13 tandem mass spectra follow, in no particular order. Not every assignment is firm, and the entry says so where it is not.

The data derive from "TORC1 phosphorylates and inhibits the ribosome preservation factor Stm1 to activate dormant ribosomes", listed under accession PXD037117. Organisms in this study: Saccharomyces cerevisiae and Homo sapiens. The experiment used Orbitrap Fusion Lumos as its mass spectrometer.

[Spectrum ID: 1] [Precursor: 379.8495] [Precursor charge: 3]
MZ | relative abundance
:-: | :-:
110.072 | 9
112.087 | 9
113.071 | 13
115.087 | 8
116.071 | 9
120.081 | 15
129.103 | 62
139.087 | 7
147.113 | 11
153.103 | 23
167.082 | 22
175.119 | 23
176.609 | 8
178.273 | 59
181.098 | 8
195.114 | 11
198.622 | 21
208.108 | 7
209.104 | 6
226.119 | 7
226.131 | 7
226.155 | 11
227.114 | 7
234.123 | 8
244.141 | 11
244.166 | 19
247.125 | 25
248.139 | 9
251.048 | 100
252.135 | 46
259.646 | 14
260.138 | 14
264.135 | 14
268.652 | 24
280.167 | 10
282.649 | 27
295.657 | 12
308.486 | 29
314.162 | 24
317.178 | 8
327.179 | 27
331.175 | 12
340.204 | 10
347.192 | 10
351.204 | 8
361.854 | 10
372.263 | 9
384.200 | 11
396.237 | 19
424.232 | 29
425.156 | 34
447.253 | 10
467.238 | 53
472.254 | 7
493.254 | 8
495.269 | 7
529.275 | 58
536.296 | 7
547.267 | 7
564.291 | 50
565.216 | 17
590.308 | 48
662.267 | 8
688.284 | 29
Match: no reliable match

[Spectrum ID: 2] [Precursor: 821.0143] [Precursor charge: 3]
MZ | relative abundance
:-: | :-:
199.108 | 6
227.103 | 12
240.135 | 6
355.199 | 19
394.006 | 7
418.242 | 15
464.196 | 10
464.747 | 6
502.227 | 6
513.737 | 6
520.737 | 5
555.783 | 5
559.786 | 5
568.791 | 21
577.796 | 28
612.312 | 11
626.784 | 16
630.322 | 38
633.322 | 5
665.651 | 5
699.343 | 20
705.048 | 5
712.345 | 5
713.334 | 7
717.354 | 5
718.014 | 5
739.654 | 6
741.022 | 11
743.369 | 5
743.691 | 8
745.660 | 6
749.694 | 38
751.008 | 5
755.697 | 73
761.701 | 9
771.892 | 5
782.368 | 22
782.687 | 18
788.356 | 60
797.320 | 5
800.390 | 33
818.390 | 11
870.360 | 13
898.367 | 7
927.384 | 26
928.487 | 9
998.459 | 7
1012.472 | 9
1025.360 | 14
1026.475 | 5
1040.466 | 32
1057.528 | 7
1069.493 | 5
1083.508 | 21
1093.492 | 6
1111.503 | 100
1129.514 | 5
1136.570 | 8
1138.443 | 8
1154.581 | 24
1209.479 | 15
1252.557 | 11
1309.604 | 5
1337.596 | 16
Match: [Acetyl]-AAS[Phospho]DTERDGLAPEKTS[Phospho]PDRDK, probability 60%; else [Acetyl]-AASDT[Phospho]ERDGLAPEKTS[Phospho]PDRDK, probability 35%
What each peak is, assuming the first: y3 (418.242); y5 (630.322); y6 (797.320); y7 (898.367); y8 (1026.475); y8 2+ (513.737); y10 (1252.557); y10 2+ (626.784); b9 (1025.360); b10 (1138.443); b11 (1209.479); y5-H2O (612.312); y6-H3PO4 (699.343); y7-H3PO4 (800.390); y8-H3PO4 (928.487); y8-H3PO4 2+ (464.747); y9-H3PO4 (1057.528); y10-H3PO4 (1154.581); y10-H3PO4 2+ (577.796); b8-H3PO4 (870.360); b9-H3PO4 (927.384); b9-H3PO4 2+ (464.196); b10-H3PO4 (1040.466); b10-H3PO4 2+ (520.737); b11-H3PO4 (1111.503); b13-H3PO4 (1337.596); p-H3PO4 3+ (788.356); internal PE-CO (199.108); internal PE (227.103); internal PEK (355.199); internal DTER (502.227)

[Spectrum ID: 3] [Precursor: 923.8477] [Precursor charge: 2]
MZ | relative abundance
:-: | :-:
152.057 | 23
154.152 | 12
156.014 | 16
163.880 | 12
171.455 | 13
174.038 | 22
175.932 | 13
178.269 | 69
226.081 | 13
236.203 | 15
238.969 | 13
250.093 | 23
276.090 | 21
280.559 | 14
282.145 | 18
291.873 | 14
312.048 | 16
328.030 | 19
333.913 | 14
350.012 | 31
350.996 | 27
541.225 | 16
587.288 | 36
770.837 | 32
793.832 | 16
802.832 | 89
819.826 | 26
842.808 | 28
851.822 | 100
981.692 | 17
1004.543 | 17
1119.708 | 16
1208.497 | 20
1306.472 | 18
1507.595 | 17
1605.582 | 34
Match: none found

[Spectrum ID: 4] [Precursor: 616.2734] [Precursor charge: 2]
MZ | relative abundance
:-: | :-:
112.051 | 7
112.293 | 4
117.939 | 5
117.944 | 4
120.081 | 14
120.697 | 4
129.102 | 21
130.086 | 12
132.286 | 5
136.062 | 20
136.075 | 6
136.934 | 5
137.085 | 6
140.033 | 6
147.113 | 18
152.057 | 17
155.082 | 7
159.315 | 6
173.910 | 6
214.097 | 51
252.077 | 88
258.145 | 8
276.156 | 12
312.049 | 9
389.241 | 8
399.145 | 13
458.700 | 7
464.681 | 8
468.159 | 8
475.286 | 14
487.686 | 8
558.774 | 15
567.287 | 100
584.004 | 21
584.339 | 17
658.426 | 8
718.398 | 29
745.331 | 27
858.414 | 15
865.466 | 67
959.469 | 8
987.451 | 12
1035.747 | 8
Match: no peptide assigned

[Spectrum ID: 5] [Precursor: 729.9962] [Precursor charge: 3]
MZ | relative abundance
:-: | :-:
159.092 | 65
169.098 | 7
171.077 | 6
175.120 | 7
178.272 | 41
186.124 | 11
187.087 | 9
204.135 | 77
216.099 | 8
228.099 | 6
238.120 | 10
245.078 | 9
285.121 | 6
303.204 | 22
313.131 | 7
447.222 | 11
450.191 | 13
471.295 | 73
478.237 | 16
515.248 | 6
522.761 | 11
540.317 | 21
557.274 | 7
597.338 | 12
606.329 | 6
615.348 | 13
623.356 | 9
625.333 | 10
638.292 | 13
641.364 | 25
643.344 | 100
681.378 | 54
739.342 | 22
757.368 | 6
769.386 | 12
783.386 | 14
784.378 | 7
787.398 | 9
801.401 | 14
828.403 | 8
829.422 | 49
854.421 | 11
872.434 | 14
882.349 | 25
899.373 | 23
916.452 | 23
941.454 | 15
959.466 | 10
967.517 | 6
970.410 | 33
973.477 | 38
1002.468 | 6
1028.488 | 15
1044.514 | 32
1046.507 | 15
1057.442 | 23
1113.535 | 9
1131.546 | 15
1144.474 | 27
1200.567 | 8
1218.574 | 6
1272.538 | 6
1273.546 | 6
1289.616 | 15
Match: KSSSGPVWSGASSAC[Carbamidomethyl]TS[Phospho]PAVGK, probability 99%
What each peak is: y2 (204.135); y3 (303.204); y5 (471.295); y6 (638.292); y7 (739.342); y8 (899.373); y8 2+ (450.191); y9 (970.410); y10 (1057.442); y11 (1144.474); y13 (1272.538); b5 (447.222); b7 (643.344); b8 (829.422); b9 (916.452); b10 (973.477); b11 (1044.514); b11 2+ (522.761); b12 (1131.546); b13 (1218.574); b14 (1289.616); y2-H2O (186.124); y6-H3PO4 (540.317); y7-H3PO4 (641.364); y8-H3PO4 (801.401); y8-NH3 (882.349); y9-H3PO4 (872.434); y10-H3PO4 (959.466); y11-H3PO4 (1046.507); b4-NH3 2+ (187.087); b7-H2O (625.333); b10-H2O 2+ (478.237); b12-H2O (1113.535); b12-H2O 2+ (557.274); b13-H2O (1200.567); a7 (615.348); internal PA (169.098); internal SGA (216.099); immonium W (159.092); y13 iso1 (1273.546)

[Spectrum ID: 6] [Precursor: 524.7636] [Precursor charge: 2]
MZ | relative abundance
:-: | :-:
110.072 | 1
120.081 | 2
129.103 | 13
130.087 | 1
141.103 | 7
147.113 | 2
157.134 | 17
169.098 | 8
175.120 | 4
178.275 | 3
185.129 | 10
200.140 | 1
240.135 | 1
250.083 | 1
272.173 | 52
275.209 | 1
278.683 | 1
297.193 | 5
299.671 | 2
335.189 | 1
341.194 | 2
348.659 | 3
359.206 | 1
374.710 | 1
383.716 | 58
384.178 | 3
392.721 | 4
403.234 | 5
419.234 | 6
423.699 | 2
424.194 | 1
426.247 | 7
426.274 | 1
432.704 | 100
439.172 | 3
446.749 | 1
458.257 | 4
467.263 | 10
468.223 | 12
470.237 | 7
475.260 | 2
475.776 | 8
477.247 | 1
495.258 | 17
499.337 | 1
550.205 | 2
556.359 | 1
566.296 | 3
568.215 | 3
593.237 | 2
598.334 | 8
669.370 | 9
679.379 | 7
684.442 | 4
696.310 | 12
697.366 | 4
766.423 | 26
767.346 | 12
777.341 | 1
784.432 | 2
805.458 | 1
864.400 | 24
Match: unknown

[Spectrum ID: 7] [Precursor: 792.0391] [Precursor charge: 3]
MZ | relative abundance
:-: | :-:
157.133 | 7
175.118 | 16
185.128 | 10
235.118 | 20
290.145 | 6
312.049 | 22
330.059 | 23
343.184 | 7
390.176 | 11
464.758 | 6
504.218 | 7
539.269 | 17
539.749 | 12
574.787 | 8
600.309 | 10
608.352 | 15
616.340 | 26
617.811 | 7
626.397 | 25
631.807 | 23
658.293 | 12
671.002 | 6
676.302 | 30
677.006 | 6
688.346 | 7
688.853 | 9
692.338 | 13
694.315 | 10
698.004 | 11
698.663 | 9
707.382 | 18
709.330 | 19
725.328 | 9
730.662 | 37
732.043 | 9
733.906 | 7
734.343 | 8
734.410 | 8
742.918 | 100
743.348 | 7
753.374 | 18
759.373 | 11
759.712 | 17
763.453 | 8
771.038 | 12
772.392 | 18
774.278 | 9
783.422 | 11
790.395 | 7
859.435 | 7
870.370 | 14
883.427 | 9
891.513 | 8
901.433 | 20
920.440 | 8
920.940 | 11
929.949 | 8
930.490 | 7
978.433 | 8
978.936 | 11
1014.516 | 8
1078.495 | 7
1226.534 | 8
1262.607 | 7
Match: LAPHHNIFM[Oxidation]ANLESS[Phospho]PTKDR, probability 95%; else LAPHHNIFM[Oxidation]ANLES[Phospho]SPTKDR, probability 5%
What each peak is, assuming the first: y1 (175.118); y2 (290.145); y5 (616.340); y7 (870.370); y10 (1226.534); y16 2+ (978.433); y18 3+ (730.662); b2 (185.128); b7 (783.422); b8 (930.490); b9 2+ (539.269); b10 2+ (574.787); b11 (1262.607); b11 2+ (631.807); b12 2+ (688.346); b17 2+ (978.936); y6-H3PO4 2+ (343.184); y7-H3PO4 (772.392); y8-H3PO4 (901.433); y9-H3PO4 (1014.516); b17-H3PO4 2+ (929.949); a2 (157.133); p-H3PO4 3+ (759.373); b12 2+ iso1 (688.853); p-H3PO4 3+ iso1 (759.712)

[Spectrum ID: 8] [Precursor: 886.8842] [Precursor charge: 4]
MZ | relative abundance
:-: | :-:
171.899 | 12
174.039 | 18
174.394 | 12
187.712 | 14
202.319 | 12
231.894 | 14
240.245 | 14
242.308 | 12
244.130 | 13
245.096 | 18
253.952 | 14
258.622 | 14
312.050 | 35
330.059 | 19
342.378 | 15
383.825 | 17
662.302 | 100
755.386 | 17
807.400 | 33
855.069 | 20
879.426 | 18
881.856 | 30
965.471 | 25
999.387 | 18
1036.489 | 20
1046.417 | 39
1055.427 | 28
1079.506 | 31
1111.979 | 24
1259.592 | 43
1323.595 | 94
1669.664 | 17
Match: not identified

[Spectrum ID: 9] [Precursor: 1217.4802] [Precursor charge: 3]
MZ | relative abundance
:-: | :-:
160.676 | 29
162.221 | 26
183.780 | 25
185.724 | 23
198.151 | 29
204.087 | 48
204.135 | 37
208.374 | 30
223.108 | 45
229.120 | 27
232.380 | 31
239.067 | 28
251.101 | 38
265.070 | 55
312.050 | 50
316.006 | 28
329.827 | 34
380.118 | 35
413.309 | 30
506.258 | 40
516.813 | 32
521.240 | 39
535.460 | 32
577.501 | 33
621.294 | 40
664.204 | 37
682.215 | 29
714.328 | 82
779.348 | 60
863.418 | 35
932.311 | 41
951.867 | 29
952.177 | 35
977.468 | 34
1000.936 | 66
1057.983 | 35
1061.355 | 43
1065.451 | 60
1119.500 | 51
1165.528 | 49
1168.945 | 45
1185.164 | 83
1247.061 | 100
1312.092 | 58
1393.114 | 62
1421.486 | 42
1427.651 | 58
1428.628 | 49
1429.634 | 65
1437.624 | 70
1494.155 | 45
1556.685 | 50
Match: none found

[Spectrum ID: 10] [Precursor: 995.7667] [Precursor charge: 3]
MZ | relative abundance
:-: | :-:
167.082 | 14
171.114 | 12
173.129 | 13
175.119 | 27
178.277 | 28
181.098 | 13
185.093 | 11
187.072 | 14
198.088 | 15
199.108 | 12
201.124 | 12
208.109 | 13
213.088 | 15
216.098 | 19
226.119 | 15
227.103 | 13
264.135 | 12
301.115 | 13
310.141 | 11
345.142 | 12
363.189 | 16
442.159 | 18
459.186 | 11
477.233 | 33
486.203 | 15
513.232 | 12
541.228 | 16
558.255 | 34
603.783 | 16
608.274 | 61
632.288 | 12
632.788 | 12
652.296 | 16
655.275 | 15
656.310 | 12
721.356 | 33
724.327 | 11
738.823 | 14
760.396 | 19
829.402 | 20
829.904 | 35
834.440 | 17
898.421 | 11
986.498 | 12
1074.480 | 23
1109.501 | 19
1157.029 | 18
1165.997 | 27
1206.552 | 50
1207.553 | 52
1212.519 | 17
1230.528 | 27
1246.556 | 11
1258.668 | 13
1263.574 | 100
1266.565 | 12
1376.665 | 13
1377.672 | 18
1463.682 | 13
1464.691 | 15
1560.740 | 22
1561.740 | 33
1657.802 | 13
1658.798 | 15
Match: ASGENVASKDDSS[Phospho]PPSLGPDC[Carbamidomethyl]LIMNSEK, probability 70%; else ASGENVASKDDS[Phospho]SPPSLGPDC[Carbamidomethyl]LIMNSEK, probability 25%
What each peak is, assuming the first: y3 (363.189); y4 (477.233); y5 (608.274); y6 (721.356); y7 (834.440); y9 (1109.501); y10 (1206.552); y10 2+ (603.783); y11 (1263.574); y11 2+ (632.288); y12 (1376.665); y13 (1463.682); y14 (1560.740); y15 (1657.802); y15 2+ (829.402); b3 (216.098); b4 (345.142); b5 (459.186); b6 (558.255); b11 (1074.480); y11-NH3 (1246.556); b3-H2O (198.088); b5-NH3 (442.159); b6-NH3 (541.228); b13-H3PO4 (1230.528); internal PS-H2O (167.082); internal VA (171.114); internal SL-CO (173.129); internal PS (185.093); internal GE (187.072); internal SL (201.124); internal PD (213.088); internal GEN (301.115); internal PDC[Carbamidomethyl]L (486.203); y11 2+ iso1 (632.788); y15 2+ iso1 (829.904); y10 iso1 (1207.553); y12 iso1 (1377.672); y13 iso1 (1464.691); y14 iso1 (1561.740); y15 iso1 (1658.798)

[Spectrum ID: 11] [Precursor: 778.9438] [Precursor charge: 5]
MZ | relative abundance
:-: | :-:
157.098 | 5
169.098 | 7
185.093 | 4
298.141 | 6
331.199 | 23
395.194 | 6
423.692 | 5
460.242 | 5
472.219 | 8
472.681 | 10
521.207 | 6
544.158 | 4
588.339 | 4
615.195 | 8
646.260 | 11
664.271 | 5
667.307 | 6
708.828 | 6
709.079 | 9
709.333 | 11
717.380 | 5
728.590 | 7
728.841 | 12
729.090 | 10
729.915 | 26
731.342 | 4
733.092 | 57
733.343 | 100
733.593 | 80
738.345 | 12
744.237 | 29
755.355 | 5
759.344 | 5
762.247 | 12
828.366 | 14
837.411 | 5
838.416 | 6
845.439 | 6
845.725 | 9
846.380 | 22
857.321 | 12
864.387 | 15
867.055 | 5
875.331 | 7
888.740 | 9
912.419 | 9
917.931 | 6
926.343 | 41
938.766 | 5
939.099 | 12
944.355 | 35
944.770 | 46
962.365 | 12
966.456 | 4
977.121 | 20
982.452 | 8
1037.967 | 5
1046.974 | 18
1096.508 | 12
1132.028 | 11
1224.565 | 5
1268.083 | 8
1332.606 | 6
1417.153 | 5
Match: EQS[Phospho]HAEISPPAESGQAVEEC[Carbamidomethyl]KEEGEEKQEKEPSK, probability 99%
What each peak is: y3 (331.199); y4 (460.242); y5 (588.339); y6 (717.380); y7 (845.439); y15 2+ (917.931); y16 2+ (982.452); y17 2+ (1046.974); y18 2+ (1096.508); y18 3+ (731.342); y19 2+ (1132.028); y21 2+ (1224.565); y22 2+ (1268.083); y22 3+ (845.725); y23 2+ (1332.606); y23 3+ (888.740); y24 3+ (912.419); y25 3+ (944.770); y26 3+ (977.121); b6 (762.247); b7 (875.331); b8 (962.365); y3-H2O 2+ (157.098); y17-H2O 2+ (1037.967); b4-H2O (544.158); b5-H2O (615.195); b6-H3PO4 (664.271); b6-H2O (744.237); b7-H2O (857.321); b8-H3PO4 (864.387); b8-H2O (944.355); b8-H2O 2+ (472.681); b9-H2O 2+ (521.207); p-H3PO4 5+ (759.344); internal PA (169.098); internal SP (185.093); internal PAE (298.141); internal PPAE (395.194)

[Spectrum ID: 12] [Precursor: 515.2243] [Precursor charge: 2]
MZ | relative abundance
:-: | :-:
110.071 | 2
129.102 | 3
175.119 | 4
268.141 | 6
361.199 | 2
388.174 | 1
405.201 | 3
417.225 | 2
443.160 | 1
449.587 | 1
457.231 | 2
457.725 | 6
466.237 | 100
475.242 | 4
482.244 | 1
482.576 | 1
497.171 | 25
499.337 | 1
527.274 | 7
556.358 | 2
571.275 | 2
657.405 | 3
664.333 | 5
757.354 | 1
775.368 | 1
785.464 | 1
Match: none found

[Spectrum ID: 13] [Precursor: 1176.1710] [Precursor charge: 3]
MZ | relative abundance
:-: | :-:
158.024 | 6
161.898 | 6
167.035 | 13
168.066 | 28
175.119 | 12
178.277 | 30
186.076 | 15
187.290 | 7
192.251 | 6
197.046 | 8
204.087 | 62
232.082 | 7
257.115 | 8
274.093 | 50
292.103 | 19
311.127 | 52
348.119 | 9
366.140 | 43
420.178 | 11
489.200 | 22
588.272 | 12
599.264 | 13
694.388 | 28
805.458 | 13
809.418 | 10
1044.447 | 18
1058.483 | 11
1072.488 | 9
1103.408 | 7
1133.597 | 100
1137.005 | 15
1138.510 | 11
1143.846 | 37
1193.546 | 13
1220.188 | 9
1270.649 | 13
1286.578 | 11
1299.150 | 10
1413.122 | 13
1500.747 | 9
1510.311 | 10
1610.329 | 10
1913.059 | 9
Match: no peptide assigned